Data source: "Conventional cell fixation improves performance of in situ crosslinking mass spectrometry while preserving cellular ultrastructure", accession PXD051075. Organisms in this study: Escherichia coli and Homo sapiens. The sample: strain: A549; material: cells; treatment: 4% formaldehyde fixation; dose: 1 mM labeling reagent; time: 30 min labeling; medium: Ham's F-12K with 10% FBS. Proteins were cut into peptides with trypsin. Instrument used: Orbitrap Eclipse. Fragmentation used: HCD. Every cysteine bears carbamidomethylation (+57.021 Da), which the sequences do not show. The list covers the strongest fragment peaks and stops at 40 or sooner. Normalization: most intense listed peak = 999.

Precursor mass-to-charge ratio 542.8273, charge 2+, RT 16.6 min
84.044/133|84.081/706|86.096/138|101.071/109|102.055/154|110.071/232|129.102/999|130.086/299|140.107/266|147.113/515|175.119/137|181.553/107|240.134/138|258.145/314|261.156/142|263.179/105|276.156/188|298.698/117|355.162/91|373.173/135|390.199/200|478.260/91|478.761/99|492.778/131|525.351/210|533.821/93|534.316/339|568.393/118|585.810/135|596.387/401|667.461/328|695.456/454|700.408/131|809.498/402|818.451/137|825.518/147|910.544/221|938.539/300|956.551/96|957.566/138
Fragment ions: 147.113 = y1, 276.156 = y2, 390.199 = y3, 525.351 = b4, 263.179 = b4^2+, 596.387 = b5, 298.698 = b5^2+, 695.456 = b6, 809.498 = b7, 938.539 = b8, 129.102 = y1-H2O, 130.086 = y1-NH3, 258.145 = y2-H2O, 373.173 = y3-NH3, 910.544 = y8-H2O, 568.393 = a5, 667.461 = a6, 533.821 = p-H2O^2+, 534.316 = p-NH3^2+, 84.044 = E-H2O immonium, 84.081 = K-NH3 immonium, 86.096 = L/I immonium, 102.055 = E immonium
Match: RIAK[Propionyl]AVNEK (confidence 90%)
Modifications: propionylation on K4 | Mass error: +0.0 ppm | Matched intensity: 75% | Cleavages seen: 5 of 8 | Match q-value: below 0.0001 | From protein: Alpha-enolase (ENO1, P06733)